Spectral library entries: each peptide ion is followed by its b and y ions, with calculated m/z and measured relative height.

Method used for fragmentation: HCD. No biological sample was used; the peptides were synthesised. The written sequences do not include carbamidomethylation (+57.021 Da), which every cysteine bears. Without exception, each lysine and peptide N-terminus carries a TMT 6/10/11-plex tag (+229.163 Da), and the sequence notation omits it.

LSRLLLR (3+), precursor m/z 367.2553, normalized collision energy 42
moz:175.119; int:1000; ion:y1 / moz:288.203; int:350; ion:y2 / moz:293.697; int:620; ion:b3^2 / moz:335.740; int:20; ion:y5^2
moz:343.254; int:380; ion:b1 / moz:350.239; int:100; ion:b4^2 / moz:379.256; int:110; ion:y6^2 / moz:401.287; int:390; ion:y3
moz:406.781; int:50; ion:b5^2 / moz:430.286; int:190; ion:b2 / moz:514.371; int:300; ion:y4 / moz:586.387; int:10; ion:b3
moz:699.471; int:10; ion:b4

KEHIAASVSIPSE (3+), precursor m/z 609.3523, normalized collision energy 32
moz:148.060; int:68; ion:y1 / moz:235.092; int:271; ion:y2 / moz:332.145; int:1000; ion:y3 / moz:358.739; int:17; ion:b2^2
moz:427.268; int:119; ion:b3^2 / moz:483.810; int:203; ion:b4^2 / moz:519.329; int:254; ion:b5^2 / moz:554.848; int:373; ion:b6^2
moz:598.364; int:424; ion:b7^2 / moz:647.898; int:305; ion:b8^2 / moz:691.414; int:729; ion:b9^2 / moz:716.471; int:17; ion:b2
moz:747.956; int:68; ion:b10^2

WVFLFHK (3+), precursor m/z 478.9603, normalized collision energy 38
moz:257.171; int:900; ion:y2^2 / moz:330.705; int:130; ion:y3^2 / moz:376.276; int:1000; ion:y1 / moz:387.247; int:20; ion:y4^2
moz:416.250; int:310; ion:b1 / moz:460.781; int:10; ion:y5^2 / moz:510.316; int:20; ion:y6^2 / moz:513.335; int:730; ion:y2
moz:515.318; int:810; ion:b2 / moz:660.403; int:260; ion:y3 / moz:662.386; int:840; ion:b3 / moz:773.487; int:40; ion:y4
moz:775.470; int:360; ion:b4 / moz:920.556; int:10; ion:y5 / moz:922.539; int:80; ion:b5

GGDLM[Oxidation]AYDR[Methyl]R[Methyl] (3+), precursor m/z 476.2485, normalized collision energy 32
moz:180.129; int:1000; ion:y2^2 / moz:189.135; int:140; ion:y1 / moz:237.643; int:20; ion:y3^2 / moz:319.174; int:30; ion:y4^2
moz:344.213; int:10; ion:b2 / moz:354.693; int:60; ion:y5^2 / moz:359.251; int:50; ion:y2 / moz:459.240; int:590; ion:b3
moz:474.278; int:20; ion:y3 / moz:484.753; int:150; ion:y7^2 / moz:572.324; int:270; ion:b4 / moz:619.805; int:20; ion:b9^2
moz:719.360; int:30; ion:b5 / moz:790.397; int:20; ion:b6 / moz:1068.487; int:40; ion:b8

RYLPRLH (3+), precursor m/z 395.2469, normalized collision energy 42
moz:156.077; int:1000; ion:y1 / moz:193.639; int:500; ion:b1^2 / moz:269.161; int:160; ion:y2 / moz:275.171; int:200; ion:b2^2
moz:331.713; int:300; ion:b3^2 / moz:380.239; int:130; ion:b4^2 / moz:386.271; int:220; ion:b1 / moz:425.262; int:60; ion:y3
moz:458.290; int:20; ion:b5^2 / moz:522.315; int:290; ion:y4 / moz:549.335; int:90; ion:b2 / moz:635.399; int:50; ion:y5
moz:662.419; int:70; ion:b3 / moz:759.471; int:70; ion:b4 / moz:798.462; int:50; ion:y6

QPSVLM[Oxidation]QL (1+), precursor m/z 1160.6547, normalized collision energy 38
moz:260.160; int:30; ion:y2 / moz:358.229; int:1000; ion:b1 / moz:407.196; int:40; ion:y3 / moz:455.282; int:70; ion:b2
moz:542.314; int:380; ion:b3 / moz:641.382; int:370; ion:b4 / moz:754.466; int:240; ion:b5 / moz:803.433; int:20; ion:y7
moz:901.501; int:10; ion:b6

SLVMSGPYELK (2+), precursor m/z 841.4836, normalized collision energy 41
moz:317.202; int:850; ion:b1 / moz:376.276; int:510; ion:y1 / moz:430.286; int:1000; ion:b2 / moz:489.360; int:330; ion:y2
moz:529.355; int:800; ion:b3 / moz:618.402; int:160; ion:y3 / moz:660.395; int:320; ion:b4 / moz:747.427; int:200; ion:b5
moz:781.466; int:40; ion:y4 / moz:804.449; int:190; ion:b6 / moz:878.518; int:150; ion:y5 / moz:901.501; int:20; ion:b7
moz:935.540; int:150; ion:y6 / moz:1022.572; int:120; ion:y7 / moz:1064.565; int:50; ion:b8 / moz:1153.612; int:80; ion:y8
moz:1193.607; int:60; ion:b9 / moz:1252.681; int:30; ion:y9